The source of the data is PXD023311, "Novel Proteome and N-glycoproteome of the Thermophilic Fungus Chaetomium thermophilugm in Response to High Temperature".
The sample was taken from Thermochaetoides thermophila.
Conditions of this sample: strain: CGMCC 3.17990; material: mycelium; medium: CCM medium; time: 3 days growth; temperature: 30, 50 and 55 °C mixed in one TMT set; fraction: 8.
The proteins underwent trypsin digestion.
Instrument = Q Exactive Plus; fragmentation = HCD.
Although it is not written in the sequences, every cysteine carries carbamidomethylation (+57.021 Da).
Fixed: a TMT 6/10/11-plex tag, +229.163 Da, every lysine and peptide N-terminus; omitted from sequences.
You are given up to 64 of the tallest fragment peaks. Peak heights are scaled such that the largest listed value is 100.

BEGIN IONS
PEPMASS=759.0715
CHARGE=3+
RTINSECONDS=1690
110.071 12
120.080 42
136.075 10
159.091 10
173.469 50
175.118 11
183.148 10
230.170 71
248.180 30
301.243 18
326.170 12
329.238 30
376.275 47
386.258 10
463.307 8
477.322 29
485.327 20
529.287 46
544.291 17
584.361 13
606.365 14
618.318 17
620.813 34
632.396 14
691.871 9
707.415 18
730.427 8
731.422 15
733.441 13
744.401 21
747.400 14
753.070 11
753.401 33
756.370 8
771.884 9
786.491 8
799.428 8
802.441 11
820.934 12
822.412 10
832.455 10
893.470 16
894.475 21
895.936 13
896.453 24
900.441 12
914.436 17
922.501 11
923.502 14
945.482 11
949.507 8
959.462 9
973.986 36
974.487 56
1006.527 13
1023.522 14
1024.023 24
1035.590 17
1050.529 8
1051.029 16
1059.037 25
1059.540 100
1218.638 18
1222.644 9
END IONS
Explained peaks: 376.275 is y1, 477.322 is y2, 606.365 is y3, 707.415 is y4, 922.501 is y6, 1035.590 is y7, 691.871 is y10(2+), 771.884 is y11(2+), 822.412 is y12(2+), 895.936 is y13(2+), 945.482 is y14(2+), 973.986 is y15(2+), 329.238 is b1, 386.258 is b2, 485.327 is b3, 632.396 is b4, 733.441 is b5, 893.470 is b6, 301.243 is a1, 753.070 is precursor-H2O(3+), 753.401 is precursor-NH3(3+), 120.080 is immonium F, 230.170 is cleaved tag, 974.487 is y15(2+)+i
Peptide call: VGVFTCPIDISQTETK, carrying a sodium ion in place of a proton (+21.982 Da) at an undetermined site, 90%